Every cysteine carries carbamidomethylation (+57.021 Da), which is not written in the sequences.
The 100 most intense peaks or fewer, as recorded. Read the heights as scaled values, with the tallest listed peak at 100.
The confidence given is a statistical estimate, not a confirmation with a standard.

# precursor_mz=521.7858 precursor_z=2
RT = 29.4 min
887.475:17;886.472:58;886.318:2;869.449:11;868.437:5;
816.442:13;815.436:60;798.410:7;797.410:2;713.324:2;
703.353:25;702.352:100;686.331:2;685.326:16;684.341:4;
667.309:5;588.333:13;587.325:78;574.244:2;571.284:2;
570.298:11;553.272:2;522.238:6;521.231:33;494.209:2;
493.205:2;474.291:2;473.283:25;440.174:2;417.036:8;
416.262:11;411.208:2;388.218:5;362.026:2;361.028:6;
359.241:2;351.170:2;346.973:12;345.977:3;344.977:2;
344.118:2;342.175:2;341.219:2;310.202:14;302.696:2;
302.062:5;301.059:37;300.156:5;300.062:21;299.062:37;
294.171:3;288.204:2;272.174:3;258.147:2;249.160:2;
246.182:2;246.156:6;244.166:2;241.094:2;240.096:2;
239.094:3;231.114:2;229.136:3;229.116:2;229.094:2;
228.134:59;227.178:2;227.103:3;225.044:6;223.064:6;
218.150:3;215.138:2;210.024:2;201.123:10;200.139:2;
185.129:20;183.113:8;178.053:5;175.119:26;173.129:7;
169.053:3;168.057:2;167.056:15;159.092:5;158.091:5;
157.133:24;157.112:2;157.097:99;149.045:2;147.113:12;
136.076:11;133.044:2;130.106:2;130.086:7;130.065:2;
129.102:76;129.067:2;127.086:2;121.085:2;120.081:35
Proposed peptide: [+43.0058]-LALDNGGLAR
Est. probability: 85%
Molecular formula: C43H75N15O15; Calculated monoisotopic mass: 1041.5567 Da; Precursor mass error: +0.3 ppm; Explained intensity: 67%; Cleavages seen: 9 of 9; Organism: Homo sapiens
Identified fragments: a1 (129.102), a1 13C (130.106), b1 (157.097), int. AL-28 (157.133), y1-17 (158.091), y1 (175.119), int. AL (185.129), a2 (200.139), int. LD-28 (201.123), b2 (228.134), int. NGG (229.094), int. LD (229.116), b2 13C (229.136), y2 (246.156), y6^2+ (294.171), int. ALD (300.156), b3 (341.219), int. NGGL (342.175), int. DNGG (344.118), y3 (359.241), y4 (416.262), y5 (473.283), y5 13C (474.291), y6 (587.325), y6 13C (588.333), b7-17 (667.309), y7-17 (685.326), y7-17 13C (686.331), y7 (702.352), y7 13C (703.353), b8 (797.410), y8-17 (798.410), y8 (815.436), y8 13C (816.442), y9-17 (869.449), y9 (886.472), y9 13C (887.475)

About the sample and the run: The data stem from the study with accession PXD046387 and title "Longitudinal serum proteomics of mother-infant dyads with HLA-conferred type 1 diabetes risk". Source organism: Homo sapiens. Experimental condition: material: serum; clinical group: HLA-conferred type 1 diabetes risk. Digestion enzyme: trypsin. The fragmentation method was HCD, and the measurements were made on Q Exactive HF.